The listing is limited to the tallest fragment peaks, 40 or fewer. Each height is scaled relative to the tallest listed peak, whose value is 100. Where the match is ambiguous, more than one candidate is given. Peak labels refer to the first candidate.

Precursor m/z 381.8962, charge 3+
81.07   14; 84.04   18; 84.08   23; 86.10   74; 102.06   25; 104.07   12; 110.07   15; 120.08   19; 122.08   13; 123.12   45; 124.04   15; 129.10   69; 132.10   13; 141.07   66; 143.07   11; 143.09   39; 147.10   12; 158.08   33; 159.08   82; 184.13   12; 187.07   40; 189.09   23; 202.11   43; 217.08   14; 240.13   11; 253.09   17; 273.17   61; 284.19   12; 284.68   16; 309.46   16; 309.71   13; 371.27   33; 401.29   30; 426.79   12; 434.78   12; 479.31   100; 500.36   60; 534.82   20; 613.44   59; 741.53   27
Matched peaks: 132.10 (y1); 401.29 (y3); 500.36 (y4); 613.44 (y5); 741.53 (y6); 371.27 (y6 2+); 479.31 (y8 2+); 187.07 (b2); 426.79 (y7-H2O 2+); 534.82 (y9-H2O 2+); 159.08 (a2); 189.09 (internal ES-CO); 217.08 (internal ES); 84.04 (Imm-E-H2O); 84.08 (Imm-K-NH3); 86.10 (Imm-L/I); 102.06 (Imm-E)
Rank 1: GESEKLVRLL, high
Molecular formula: C50H90N14O16
Calculated mass: 1142.6659 Da
Bond coverage: 6 of 9
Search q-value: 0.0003
Neutral mass: 1142.667 Da
Stretches of unproven order: G1-E2, S3-E4, R8-L9

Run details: The sample analysed here came from Homo sapiens. Recorded for this sample: strain: HMy2.C1R transfected with HLA-B*40:02; material: B lymphoblastoid cells; extract: HLA class I-bound peptides (W6/32 immunoaffinity, acid elution). Enzyme: none (no digestion step). For these measurements the instrument was Q Exactive and fragmentation was done by HCD.